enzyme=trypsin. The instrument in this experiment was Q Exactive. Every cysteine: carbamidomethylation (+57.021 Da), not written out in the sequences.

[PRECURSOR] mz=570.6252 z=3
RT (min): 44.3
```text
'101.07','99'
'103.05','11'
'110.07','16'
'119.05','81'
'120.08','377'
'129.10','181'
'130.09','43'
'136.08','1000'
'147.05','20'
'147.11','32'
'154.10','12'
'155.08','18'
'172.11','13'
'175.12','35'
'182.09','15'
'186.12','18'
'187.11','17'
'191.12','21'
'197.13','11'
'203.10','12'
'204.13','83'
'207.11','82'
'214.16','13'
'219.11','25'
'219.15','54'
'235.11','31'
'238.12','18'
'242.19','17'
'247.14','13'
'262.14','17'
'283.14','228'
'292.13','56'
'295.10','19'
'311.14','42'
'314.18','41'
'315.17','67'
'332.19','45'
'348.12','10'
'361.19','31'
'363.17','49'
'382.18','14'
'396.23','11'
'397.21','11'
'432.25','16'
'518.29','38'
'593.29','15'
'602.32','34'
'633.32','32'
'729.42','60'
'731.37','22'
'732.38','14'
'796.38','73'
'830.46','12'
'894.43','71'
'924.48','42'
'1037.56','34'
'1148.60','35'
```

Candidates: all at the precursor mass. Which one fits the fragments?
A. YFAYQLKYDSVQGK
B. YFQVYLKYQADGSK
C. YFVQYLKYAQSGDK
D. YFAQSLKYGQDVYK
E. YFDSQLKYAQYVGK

A, i.e. YFAYQLKYDSVQGK. Matching b and y ions: 10 for A, 2 for B, 3 for C, 3 for D and 3 for E.

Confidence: confident, 99%
Identified fragments: 147.11 y1 +K | 204.13 y2 +G | 332.19 y3 +Q | 518.29 y5 +SV | 633.32 y6 +D | 796.38 y7 +Y | 924.48 y8 +K | 1037.56 y9 +L | 311.14 b2 +YF | 382.18 b3 +A | 129.10 y1-18 | 130.09 y1-17 | 186.12 y2-18 | 187.11 y2-17 | 314.18 y3-18 | 315.17 y3-17 | 1148.60 y10-17 | 283.14 a2 | 191.12 FA-28 internal | 207.11 AY-28 internal | 219.11 FA internal | 235.11 AY internal | 242.19 LK internal | 292.13 YQ internal | 363.17 AYQ internal | 101.07 immonium Q | 120.08 immonium F | 136.08 immonium Y